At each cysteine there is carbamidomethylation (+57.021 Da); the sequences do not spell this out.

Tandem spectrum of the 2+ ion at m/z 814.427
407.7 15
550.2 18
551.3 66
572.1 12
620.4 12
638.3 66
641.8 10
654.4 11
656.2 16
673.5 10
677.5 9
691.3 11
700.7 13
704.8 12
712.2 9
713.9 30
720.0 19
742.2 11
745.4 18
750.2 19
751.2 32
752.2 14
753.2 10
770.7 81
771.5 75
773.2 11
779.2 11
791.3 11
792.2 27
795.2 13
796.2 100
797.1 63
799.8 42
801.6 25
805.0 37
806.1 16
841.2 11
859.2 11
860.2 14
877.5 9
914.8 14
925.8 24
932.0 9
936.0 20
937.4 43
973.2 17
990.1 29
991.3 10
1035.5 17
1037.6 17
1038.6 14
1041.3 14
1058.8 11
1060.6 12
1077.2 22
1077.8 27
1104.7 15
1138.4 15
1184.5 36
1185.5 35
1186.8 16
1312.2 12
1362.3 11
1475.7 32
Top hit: VTNGAFTGEISPGMIK(+6)
ID confidence: 99%
Mods: a heavy SILAC label on K16
Molecular formula: C65[13C]6H116N18O23S
Theoretical neutral mass: 1626.8383 Da
Bond coverage: 5 of 15
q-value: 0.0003
Source protein: Triosephosphate isomerase (Tpi1, P17751)
Protein positions: 70-85
Species: Mus musculus
Observed mass: 1626.839 Da
Stretches of unproven order: V1-T7, G8-E9, P12-I15
What each peak is: 551.3 is y5 | 572.1 is b6-H2O | 638.3 is y6 | 691.3 is b7 | 751.2 is y7 | 752.2 is y7 isotope | 805.0 is precursor-H2O^2 | 859.2 is b9-H2O | 877.5 is b9 | 937.4 is y9 | 1077.2 is b11 | 1475.7 is b15

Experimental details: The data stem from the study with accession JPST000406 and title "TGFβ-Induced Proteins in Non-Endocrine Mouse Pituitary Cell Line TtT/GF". Species: Mus musculus. Experimental condition: strain: TtT/GF; material: cultured cells; silac mix: vehicle (light) and TGFβ (heavy); fraction: fraction 12. Protease used: trypsin. Instrument used: LTQ Orbitrap. Fragment masses are of low resolution, good to about 0.5 m/z.